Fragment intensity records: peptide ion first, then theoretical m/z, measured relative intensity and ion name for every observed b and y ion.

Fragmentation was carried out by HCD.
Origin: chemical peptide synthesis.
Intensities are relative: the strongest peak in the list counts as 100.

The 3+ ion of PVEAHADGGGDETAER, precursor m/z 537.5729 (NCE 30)
175.119 18 y1
197.128 30 b2
267.637 57 b5^2
303.148 17 y5^2
303.156 17 b6^2
304.162 9 y2
326.171 8 b3
360.669 54 b7^2
375.199 26 y3
389.172 15 y7^2
389.180 15 b8^2
397.208 8 b4
417.683 12 y8^2
417.691 12 b9^2
446.194 10 y9^2
446.201 10 b10^2
476.246 53 y4
503.707 31 y10^2
503.715 31 b11^2
534.267 18 b5
568.236 17 b12^2
605.289 37 y5
607.755 40 y12^2
643.274 23 y13^2
707.795 90 y14^2
720.316 20 y6
757.329 100 y15^2
777.337 22 y7
777.353 22 b8
834.359 22 y8
891.380 56 y9
891.396 56 b10
1006.407 46 y10
1006.422 46 b11
1077.444 28 y11

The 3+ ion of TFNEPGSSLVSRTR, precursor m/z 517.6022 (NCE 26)
175.119 1 y1
249.123 11 b2
363.166 3 b3
481.773 2 y9^2
492.209 3 b4
519.300 1 y4
530.299 63 y10^2
594.820 14 y11^2
651.842 100 y12^2
725.376 5 y13^2

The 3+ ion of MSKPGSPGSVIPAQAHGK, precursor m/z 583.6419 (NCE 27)
147.113 1 y1
204.134 1 y2
219.080 1 b2
341.193 2 y3
343.171 1 b7^2
347.175 2 b3
354.693 38 y7^2
371.681 1 b8^2
411.235 6 y8^2
412.230 2 y4
415.197 3 b9^2
464.731 10 b10^2
501.249 1 b5
521.273 3 b11^2
540.289 3 y5
581.322 2 y12^2
588.281 2 b6
611.326 4 y6
701.875 10 y15^2
708.379 100 y7
742.355 1 b8
765.923 1 y16^2
773.396 1 b16^2
809.439 2 y17^2
821.463 8 y8
829.387 6 b9
920.531 1 y9
928.456 29 b10
1041.540 10 b11

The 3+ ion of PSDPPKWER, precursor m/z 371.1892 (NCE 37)
175.119 75 y1
185.092 15 b2
300.119 35 b3
304.162 14 y2
309.672 3 y4^2
358.198 29 y5^2
397.172 13 b4
406.724 21 y6^2
490.241 71 y3
618.336 43 y4
715.389 100 y5
812.441 13 y6

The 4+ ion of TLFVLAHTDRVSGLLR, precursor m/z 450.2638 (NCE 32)
175.119 6 y1
215.139 9 b2
385.219 13 y10^3
385.549 5 b10^3
400.759 8 y7^2
408.898 6 y11^3
446.593 11 y12^3
458.272 2 y8^2
479.616 7 y13^3
508.796 14 y9^2
528.639 6 y14^3
545.341 2 y5
577.325 30 y10^2
577.819 11 b10^2
612.844 53 y11^2
644.409 2 y6
669.386 100 y12^2
718.920 19 y13^2
792.454 3 y14^2
800.510 2 y7

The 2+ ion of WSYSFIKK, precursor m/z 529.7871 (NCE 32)
147.113 19 y1
274.119 19 b2
275.208 27 y2
388.292 8 y3
393.231 4 y6^2
436.747 3 y7^2
535.360 8 y4
622.392 29 y5
671.282 1 b5
784.366 1 b6
785.456 66 y6
872.488 100 y7

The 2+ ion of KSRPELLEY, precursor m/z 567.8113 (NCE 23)
182.081 17 y1
311.124 10 y2
356.211 2 b6^2
372.235 4 b3
412.753 10 b7^2
424.208 3 y3
477.274 100 b8^2
537.292 1 y4
598.331 4 b5
711.415 9 b6
763.387 3 y6
824.499 37 b7
919.488 1 y7
953.541 24 b8
1006.520 11 y8

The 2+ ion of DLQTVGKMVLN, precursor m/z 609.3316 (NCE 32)
133.061 61 y1
229.118 100 b2
246.145 47 y2
357.177 33 b3
371.708 7 b7^2
458.225 30 b4
486.763 15 b9^2
557.293 18 b5
604.349 8 y5
614.314 7 b6
661.370 55 y6
742.409 15 b7
760.439 21 y7
861.486 30 y8
873.450 54 b8
972.518 61 b9
989.545 6 y9
1085.602 7 b10

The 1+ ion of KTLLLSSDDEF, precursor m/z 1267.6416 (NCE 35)
166.086 2 y1
230.150 25 b2
295.129 4 y2
343.234 43 b3
410.156 2 y3
456.318 100 b4
525.183 3 y4
569.402 100 b5
612.215 6 y5
656.434 34 b6
699.247 7 y6
743.466 15 b7
812.331 13 y7
858.493 33 b8
925.415 7 y8
973.520 36 b9
1102.563 24 b10

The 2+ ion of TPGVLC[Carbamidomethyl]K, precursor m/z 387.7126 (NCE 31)
147.113 8 y1
199.108 7 b2
256.129 3 b3
307.143 19 y2
337.189 100 y6^2
355.198 1 b4
420.228 16 y3
519.296 8 y4
576.317 47 y5
673.370 15 y6

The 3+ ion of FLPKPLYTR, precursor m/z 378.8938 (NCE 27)
175.119 2 y1
261.160 6 b2
276.167 2 y2
325.187 11 y5^2
389.235 4 y6^2
437.761 9 y7^2
439.230 5 y3
494.303 1 y8^2
552.314 4 y4
649.367 100 y5
777.462 3 y6
874.515 1 y7